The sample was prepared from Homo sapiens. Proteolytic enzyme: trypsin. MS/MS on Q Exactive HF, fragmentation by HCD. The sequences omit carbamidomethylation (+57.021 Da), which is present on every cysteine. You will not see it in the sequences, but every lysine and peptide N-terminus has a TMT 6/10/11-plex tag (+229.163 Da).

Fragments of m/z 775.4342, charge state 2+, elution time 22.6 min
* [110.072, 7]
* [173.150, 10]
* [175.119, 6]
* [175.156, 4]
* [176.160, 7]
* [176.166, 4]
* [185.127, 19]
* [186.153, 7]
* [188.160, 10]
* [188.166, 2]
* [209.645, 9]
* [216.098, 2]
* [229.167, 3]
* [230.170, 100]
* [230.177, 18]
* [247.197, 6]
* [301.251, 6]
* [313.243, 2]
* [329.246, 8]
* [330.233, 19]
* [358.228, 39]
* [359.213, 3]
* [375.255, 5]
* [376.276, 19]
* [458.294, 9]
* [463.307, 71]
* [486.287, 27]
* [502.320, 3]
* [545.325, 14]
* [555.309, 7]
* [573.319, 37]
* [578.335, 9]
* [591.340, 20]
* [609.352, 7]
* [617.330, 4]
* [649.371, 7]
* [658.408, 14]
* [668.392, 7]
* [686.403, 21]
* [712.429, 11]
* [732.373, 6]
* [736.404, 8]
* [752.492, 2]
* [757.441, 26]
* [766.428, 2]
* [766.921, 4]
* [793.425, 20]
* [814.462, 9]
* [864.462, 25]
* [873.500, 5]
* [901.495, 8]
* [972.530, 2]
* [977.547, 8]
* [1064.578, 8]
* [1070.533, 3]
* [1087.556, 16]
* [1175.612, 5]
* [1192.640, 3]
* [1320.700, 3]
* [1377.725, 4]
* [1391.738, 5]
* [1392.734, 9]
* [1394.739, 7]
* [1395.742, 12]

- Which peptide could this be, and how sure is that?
  QQSIAGSADSK
Certainty: 0.99

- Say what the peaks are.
  185.13 IA internal | 216.10 QS internal | 230.17 whole tag | 330.23 a1 | 358.23 b1 | 376.28 y1 | 458.29 a2 | 463.31 y2 | 486.29 b2 | 545.33 a3 | 555.31 b3-H2O | 573.32 b3 | 578.34 y3 | 649.37 y4 | 658.41 a4 | 668.39 b4-H2O | 686.40 b4 | 736.40 y5 | 757.44 b5 | 766.43 parent-H2O++ | 766.92 parent-NH3++ | 793.43 y6 | 814.46 b6 | 864.46 y7 | 873.50 a7 | 901.50 b7 | 972.53 b8 | 977.55 y8 | 1064.58 y9 | 1070.53 b9-NH3 | 1087.56 b9 | 1175.61 y10-NH3 | 1192.64 y10

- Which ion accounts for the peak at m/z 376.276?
  The peak at m/z 376.276 comes from y1, that is, the last residue (K), charge 1+.

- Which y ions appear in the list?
  y1, y2, y3, y4, y5, y6, y7, y8, y9 and y10.

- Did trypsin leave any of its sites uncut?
  Zero.

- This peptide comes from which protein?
  Aminoacyl tRNA synthase complex-interacting multifunctional protein 1 (AIMP1, Q12904), residues 138 to 148.